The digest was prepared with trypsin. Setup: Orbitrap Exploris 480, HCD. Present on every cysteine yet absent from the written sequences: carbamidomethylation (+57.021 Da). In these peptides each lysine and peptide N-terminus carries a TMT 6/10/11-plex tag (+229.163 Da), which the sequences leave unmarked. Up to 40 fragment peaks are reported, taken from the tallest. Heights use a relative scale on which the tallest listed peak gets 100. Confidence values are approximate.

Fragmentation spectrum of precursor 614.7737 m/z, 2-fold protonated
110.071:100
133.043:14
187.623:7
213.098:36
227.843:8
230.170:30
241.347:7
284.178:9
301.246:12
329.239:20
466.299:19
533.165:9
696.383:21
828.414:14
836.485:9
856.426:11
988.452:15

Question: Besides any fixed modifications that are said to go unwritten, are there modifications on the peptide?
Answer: No, none.

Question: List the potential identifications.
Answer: VHTECCHG
Match confidence: 99%

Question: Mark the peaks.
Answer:
110.07 imm H
213.10 y2
230.17 tag ion
696.38 b4
329.24 b1
466.30 b2
133.04 imm C(cam)
301.25 a1
856.43 b5
533.17 y4

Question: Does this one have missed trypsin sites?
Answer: No missed sites.

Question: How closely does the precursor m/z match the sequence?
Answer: The deviation from the calculated m/z of 614.7737 is +0.1 ppm.